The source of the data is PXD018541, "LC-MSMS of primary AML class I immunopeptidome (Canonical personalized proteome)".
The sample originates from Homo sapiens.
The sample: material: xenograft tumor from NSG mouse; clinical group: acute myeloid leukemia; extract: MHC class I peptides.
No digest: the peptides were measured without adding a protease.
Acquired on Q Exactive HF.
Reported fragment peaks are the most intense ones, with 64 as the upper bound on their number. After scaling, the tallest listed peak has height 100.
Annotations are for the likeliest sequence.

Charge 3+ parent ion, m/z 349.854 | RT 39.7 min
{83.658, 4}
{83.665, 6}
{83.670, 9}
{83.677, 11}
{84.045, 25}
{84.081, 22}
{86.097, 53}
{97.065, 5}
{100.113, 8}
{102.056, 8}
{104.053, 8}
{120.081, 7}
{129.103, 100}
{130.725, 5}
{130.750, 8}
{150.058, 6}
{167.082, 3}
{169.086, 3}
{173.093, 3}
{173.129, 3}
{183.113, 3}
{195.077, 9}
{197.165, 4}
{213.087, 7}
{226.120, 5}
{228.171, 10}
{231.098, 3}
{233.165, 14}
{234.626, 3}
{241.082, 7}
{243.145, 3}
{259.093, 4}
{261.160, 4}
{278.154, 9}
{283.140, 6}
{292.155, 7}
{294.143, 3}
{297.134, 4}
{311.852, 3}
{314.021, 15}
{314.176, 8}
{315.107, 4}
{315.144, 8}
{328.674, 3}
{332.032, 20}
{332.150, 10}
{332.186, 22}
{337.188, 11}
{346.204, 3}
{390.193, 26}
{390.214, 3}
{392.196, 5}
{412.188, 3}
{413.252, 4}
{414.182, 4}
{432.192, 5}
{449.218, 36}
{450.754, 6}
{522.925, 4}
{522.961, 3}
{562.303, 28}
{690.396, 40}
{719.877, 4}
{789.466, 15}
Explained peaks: 150.058 [y(1)] | 278.154 [y(2)] | 392.196 [y(3)] | 449.218 [y(4)] | 562.303 [y(5)] | 690.396 [y(6)] | 789.466 [y(7)] | 259.093 [b(2)] | 432.192 [y(4)-NH3] | 337.188 [y(6)-NH3^2] | 450.754 [y(8)-H2O^2] | 241.082 [b(2)-H2O] | 234.626 [b(4)-H2O^2] | 102.056 [a(1)] | 231.098 [a(2)] | 413.252 [internal-KIGN] | 84.045 [immonium E-H2O] | 84.081 [immonium K-NH3] | 86.097 [immonium L/I] | 104.053 [immonium M]
Putative IDs:
1. EEVKIGNKM [0.99]
Mods: none
Calculated mass: 1046.5430 Da
Explained intensity: 43%
Species: Homo sapiens
Neutral mass: 1046.540 Da
Order taken from the database: none